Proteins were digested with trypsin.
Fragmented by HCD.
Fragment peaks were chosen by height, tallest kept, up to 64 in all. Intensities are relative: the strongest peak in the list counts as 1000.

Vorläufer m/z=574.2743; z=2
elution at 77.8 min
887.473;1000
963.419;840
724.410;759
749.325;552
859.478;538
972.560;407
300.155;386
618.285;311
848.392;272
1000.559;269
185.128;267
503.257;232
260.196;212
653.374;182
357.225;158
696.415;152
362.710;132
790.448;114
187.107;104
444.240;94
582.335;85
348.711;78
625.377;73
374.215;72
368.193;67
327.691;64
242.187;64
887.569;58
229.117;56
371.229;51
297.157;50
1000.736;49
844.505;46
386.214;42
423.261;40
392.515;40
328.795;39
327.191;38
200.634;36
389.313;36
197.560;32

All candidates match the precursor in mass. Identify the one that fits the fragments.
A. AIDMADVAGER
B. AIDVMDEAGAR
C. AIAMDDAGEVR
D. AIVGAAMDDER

AIDVMDEAGAR, labeled B. Match counts for b and y ions: 4 for A, 8 for B, 2 for C and 2 for D.

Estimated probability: 99%
Annotated peaks: 374.215 y4 | 503.257 y5 | 618.285 y6 | 749.325 y7 | 848.392 y8 | 963.419 y9 | 185.128 b2 | 300.155 b3